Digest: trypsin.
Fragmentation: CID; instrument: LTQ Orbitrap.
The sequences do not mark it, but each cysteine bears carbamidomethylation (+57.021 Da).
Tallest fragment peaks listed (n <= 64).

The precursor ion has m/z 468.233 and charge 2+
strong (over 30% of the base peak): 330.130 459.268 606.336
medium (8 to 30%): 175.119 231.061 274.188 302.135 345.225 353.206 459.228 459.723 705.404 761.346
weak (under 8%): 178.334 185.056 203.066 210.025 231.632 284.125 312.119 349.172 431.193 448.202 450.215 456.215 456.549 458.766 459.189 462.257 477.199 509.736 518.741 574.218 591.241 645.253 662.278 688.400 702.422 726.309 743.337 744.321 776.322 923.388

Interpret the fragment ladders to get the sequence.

Precursor: m/z 468.233; charge: 2+; neutral mass: 934.451 Da.

y ions read from the C-terminal end; the starting point is water plus a proton (19.018):
y1 175.119: +156.101 = R
y2 274.188: +99.069 = V
y3 345.225: +71.037 = A
y4 459.268: +114.043 = N
y5 606.336: +147.068 = F
y6 705.404: +99.068 = V
Gap between the last y ion and the whole peptide (MH+): 230.05 = tentatively D + D

b series read N-terminus first; origin at a proton (1.007):
b2 231.061: +230.054 = tentatively D + D
b3 330.130: +99.069 = V
b4 477.199: +147.069 = F
b5 591.241: +114.042 = N
b6 662.278: +71.037 = A
b7 761.346: +99.068 = V
Last b ion to MH+ minus water: 156.10 = R

What the steps support is {230.054}VFNAVR; they leave the rest open.

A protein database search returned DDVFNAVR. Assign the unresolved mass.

230.054 = DD (calculated 230.054)
Total: 934.451 Da calculated, 934.451 Da from the precursor.

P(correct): 99%
Peak annotations: 175.119: y1; 203.066: a2; 231.061: b2; 274.188: y2; 302.135: a3; 312.119: b3-H2O; 330.130: b3; 345.225: y3; 353.206: y6++; 459.189: b4-H2O; 459.228: p-H2O++; 459.268: y4; 459.723: p-NH3++; 477.199: b4; 574.218: b5-NH3; 591.241: b5; 606.336: y5; 645.253: b6-NH3; 662.278: b6; 705.404: y6; 743.337: b7-H2O; 744.321: b7-NH3; 761.346: b7